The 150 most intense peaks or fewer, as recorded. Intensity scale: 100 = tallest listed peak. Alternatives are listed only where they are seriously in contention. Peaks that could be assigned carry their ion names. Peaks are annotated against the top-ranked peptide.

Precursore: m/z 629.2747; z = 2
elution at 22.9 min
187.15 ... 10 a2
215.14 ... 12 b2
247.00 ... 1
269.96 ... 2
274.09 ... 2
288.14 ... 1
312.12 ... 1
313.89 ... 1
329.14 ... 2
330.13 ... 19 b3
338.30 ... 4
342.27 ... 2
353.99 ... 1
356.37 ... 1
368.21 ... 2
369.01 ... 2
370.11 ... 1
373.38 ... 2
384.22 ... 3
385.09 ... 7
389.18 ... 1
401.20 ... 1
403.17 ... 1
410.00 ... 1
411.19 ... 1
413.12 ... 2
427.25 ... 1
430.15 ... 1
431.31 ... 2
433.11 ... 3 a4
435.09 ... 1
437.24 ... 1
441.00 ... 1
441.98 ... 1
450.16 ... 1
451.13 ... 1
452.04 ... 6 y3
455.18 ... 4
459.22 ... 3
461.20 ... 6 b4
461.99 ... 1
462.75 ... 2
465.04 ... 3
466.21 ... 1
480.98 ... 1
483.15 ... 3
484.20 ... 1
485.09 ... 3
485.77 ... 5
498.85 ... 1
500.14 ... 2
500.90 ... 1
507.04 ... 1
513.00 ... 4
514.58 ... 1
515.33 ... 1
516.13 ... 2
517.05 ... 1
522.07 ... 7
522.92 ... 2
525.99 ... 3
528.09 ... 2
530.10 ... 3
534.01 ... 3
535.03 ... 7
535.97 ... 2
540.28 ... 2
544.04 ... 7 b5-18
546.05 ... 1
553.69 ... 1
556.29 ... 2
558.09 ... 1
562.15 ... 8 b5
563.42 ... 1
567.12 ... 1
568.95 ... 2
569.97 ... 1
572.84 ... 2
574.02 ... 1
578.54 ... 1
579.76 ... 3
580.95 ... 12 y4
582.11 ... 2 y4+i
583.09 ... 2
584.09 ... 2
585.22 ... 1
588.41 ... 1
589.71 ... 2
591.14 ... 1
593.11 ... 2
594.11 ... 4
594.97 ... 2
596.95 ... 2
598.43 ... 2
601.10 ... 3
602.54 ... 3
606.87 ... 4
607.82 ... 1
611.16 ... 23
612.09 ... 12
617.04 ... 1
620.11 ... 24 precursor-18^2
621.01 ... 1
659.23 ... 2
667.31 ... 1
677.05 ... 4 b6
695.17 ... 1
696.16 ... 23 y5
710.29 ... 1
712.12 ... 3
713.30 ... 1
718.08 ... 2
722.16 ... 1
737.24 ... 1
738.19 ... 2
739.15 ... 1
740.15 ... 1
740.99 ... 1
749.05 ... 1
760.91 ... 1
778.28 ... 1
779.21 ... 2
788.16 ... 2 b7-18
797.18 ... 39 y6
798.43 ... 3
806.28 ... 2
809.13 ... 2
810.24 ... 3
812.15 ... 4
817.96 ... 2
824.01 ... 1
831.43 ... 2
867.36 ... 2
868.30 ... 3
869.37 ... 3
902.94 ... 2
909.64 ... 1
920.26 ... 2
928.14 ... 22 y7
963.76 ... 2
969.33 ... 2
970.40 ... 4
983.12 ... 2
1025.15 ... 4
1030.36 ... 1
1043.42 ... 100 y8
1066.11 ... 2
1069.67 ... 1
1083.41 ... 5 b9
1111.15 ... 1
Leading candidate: TLDMTDENYR
Match confidence: 99%
Mods: none | Monoisotopic mass: 1256.5343 Da | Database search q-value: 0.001 | Protein: Cell adhesion molecule CEACAM1 (Ceacam1, P31809)

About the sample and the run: Digest: trypsin. MS/MS on Orbitrap Fusion Lumos, fragmentation by CID. MS2 resolution: low (0.5 m/z tolerance).